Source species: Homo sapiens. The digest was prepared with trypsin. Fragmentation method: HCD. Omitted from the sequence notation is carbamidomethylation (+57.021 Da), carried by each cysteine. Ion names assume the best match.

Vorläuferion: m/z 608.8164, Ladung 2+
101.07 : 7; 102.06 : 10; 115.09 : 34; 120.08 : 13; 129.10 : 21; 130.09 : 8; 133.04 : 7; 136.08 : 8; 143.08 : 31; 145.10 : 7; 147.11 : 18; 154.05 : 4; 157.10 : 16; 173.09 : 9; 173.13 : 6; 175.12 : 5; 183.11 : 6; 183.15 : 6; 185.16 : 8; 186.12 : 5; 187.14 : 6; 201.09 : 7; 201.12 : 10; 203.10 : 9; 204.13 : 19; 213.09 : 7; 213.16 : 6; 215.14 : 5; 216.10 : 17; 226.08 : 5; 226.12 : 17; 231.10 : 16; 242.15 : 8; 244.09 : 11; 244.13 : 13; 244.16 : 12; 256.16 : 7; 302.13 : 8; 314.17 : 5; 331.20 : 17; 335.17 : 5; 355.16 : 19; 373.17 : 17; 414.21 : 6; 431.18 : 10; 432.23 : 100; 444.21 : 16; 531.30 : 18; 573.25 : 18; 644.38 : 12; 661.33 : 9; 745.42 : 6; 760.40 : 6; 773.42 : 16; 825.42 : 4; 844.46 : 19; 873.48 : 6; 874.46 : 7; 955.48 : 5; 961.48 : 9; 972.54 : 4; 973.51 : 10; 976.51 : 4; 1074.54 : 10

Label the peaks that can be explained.
m/z 147.11: y1 +K
m/z 204.13: y2 +G
m/z 335.17: y3 +M
m/z 432.23: y4 +P
m/z 531.30: y5 +V
m/z 644.38: y6 +I
m/z 773.42: y7 +E
m/z 844.46: y8 +A
m/z 973.51: y9 +E
m/z 1074.54: y10 +T
m/z 143.08: b1 +(+43.01)-V
m/z 244.13: b2 +T
m/z 373.17: b3 +E
m/z 444.21: b4 +A
m/z 573.25: b5 +E
m/z 129.10: y1-H2O
m/z 130.09: y1-NH3
m/z 186.12: y2-H2O
m/z 414.21: y8-NH3++
m/z 226.12: b2-H2O
m/z 355.16: b3-H2O
m/z 115.09: a1
m/z 173.09: int EA-CO
m/z 185.16: int IV-CO
m/z 201.09: int EA
m/z 203.10: int TE-CO
m/z 213.09: int TE-H2O
m/z 213.16: int IV
m/z 231.10: int TE
m/z 302.13: int TEA
m/z 314.17: int AEI
m/z 431.18: int TEAE
m/z 102.06: immonium E

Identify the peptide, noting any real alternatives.
#1 (+43.01)-VTEAEIVPMGK (confidence 0.99)

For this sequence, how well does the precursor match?
A theoretical m/z of 608.8157 puts the error at +1.1 ppm.

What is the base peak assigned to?
m/z 432.23 is labelled y4, which refers to the last 4 residues (PMGK), charge 1+.